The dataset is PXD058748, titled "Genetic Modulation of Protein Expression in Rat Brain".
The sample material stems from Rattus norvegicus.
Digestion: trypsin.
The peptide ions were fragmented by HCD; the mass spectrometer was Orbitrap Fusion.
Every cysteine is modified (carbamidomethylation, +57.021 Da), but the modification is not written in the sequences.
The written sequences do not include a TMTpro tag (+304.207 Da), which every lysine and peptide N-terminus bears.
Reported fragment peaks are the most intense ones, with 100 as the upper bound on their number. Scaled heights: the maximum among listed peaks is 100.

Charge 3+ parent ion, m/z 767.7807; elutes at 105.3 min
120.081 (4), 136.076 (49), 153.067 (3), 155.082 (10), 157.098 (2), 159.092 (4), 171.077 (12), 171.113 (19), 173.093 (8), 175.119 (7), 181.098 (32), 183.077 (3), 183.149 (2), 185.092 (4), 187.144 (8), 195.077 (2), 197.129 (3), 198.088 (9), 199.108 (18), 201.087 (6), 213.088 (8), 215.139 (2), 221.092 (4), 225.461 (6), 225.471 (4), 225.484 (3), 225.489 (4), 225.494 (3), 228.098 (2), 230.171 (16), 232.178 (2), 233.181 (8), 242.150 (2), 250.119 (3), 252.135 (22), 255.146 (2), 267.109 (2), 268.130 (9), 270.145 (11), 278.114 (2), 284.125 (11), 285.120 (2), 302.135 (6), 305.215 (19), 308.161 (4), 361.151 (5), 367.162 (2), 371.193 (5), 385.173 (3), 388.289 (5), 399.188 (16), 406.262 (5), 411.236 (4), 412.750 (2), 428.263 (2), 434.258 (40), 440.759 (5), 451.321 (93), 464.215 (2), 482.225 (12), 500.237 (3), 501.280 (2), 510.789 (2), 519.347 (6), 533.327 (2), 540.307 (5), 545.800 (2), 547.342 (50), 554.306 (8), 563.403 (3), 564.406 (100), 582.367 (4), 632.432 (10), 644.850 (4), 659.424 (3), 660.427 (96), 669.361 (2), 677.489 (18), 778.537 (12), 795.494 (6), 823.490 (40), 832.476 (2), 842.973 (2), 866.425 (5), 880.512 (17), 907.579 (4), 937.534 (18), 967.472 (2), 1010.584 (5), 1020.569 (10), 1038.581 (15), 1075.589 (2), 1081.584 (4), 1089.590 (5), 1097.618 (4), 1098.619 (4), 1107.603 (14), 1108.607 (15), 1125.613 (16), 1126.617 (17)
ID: ELLYGGTSPTAETILK (confident)
Modifications: only the fixed ones
Molecular formula: C92[13C]14H175N19[15N]4O32
Calculated monoisotopic mass: 2300.3125 Da
Error: +3.4 ppm
Bond coverage: 13 of 15
Taxon: Rattus norvegicus
Observed mass: 2300.320 Da
What each peak is: y1 451.321, y2 564.406, y3 677.489, y4 778.537, y5 907.579, b1 434.258, b2 547.342, b3 660.427, b4 823.490, b5 880.512, b6 937.534, b7 1038.581, b8 1125.613, b7-18 1020.569, b8-18 1107.603, a1 406.262, a2 519.347, a3 632.432, a4 795.494, a7 1010.584, a8 1097.618, int. TA-18 155.082, int. SP-28 157.098, int. PT-28 171.113, int. TA 173.093, int. PT-18 181.098, int. AE-18 183.077, int. SP 185.092, int. TI-28 187.144, int. TI-18 197.129, int. PT 199.108, int. AE 201.087, int. TI 215.139, int. YG 221.092, int. PTA-18 252.135, int. PTA 270.145, int. YGG 278.114, int. TAE-18 284.125, int. TAE 302.135, int. PTAE 399.188, int. PTAET 500.237, immonium Y 136.076, cleaved tag 305.215, a8 M+1 1098.619, b8-18 M+1 1108.607, b8 M+1 1126.617